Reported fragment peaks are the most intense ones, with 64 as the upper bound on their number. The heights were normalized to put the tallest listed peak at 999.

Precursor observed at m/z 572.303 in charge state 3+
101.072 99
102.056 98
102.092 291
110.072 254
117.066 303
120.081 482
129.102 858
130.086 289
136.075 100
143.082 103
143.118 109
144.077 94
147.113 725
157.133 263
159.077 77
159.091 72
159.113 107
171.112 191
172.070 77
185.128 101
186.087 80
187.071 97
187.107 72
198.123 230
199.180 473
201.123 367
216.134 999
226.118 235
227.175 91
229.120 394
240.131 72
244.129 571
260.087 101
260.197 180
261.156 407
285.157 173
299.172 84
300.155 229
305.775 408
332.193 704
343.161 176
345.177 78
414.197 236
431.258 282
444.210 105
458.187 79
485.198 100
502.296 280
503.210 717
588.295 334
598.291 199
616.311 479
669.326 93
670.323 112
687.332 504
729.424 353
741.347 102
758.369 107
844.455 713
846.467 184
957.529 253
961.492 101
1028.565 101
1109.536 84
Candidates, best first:
1) [+57.0215]-SVSDGIAALDLNAVANK - 70%
Observed mass: 1713.887 Da
Fragment matches: a1 = 117.07 | y1-H2O = 129.10 | y1-NH3 = 130.09 | int. AA = 143.08 | int. GI-CO = 143.12 | y1 = 147.11 | int. IA-CO = 157.13 | int. VS-CO = 159.11 | int. GI = 171.11 | int. IA = 185.13 | int. NA = 186.09 | int. VS = 187.11 | int. LD-CO = 201.12 | y4^2 = 216.13 | b2-H2O = 226.12 | int. LD = 229.12 | b2 = 244.13 | int. SDG = 260.09 | y2 = 261.16 | int. NAV = 285.16 | int. LNA = 299.17 | int. ALD = 300.16 | y3 = 332.19 | int. DLN = 343.16 | int. DLNA = 414.20 | y4 = 431.26 | b5-H2O = 485.20 | y5 = 502.30 | b5 = 503.21 | b7-H2O = 669.33 | b7 = 687.33 | y7 = 729.42 | b8 = 758.37 | y8 = 844.46 | y9 = 957.53 | y10 = 1028.57

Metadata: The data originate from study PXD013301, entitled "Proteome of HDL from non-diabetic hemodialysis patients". Biological source: Homo sapiens. The study characterises the protein composition of HDL particles isolated from plasma of non-diabetic hemodialysis patients and compares it with HDL from healthy potential kidney donors. Label-free quantification identifies HDL proteins that are more or less abundant in hemodialysis patients. Digestion was done with trypsin. Instrument of acquisition: Q Exactive.